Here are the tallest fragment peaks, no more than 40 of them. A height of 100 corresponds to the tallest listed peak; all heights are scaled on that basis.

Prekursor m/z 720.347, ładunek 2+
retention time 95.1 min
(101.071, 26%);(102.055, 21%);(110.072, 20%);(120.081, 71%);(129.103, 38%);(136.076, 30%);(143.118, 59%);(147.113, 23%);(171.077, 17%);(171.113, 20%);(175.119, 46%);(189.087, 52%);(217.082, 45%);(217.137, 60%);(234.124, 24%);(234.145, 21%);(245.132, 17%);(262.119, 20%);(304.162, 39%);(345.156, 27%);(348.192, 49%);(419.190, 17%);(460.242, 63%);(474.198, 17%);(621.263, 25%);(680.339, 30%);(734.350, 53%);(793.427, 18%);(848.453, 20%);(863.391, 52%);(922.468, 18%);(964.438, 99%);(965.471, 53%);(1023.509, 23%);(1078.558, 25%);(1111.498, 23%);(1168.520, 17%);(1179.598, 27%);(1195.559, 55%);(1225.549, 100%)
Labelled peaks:
* 175.119 = y1 +R
* 680.339 = y6
* 793.427 = y7 +I
* 922.468 = y8 +E
* 1023.509 = y9 +T
* 1195.559 = y11 +GN[Deamidated]
* 245.132 = b2 +ML
* 217.137 = a2
* 102.055 = imm(E)
* 120.081 = imm(F)
Best match: MLGN[Deamidated]TEIAFESAR (confident, 98%)
Calculated mass: 1438.6762 Da | Matched intensity: 25% | Bond coverage: 6 of 12 | Measured neutral mass: 1438.679 Da | Residues the ladder does not order: M1-L2, G3-N4, A8-A12

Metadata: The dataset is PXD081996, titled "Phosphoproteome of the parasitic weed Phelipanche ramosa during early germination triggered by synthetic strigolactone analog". Experimental condition: organism: Phelipanche ramosa; material: seeds. The sample was digested using trypsin. Which instrument and fragmentation? Orbitrap Exploris 240 and HCD.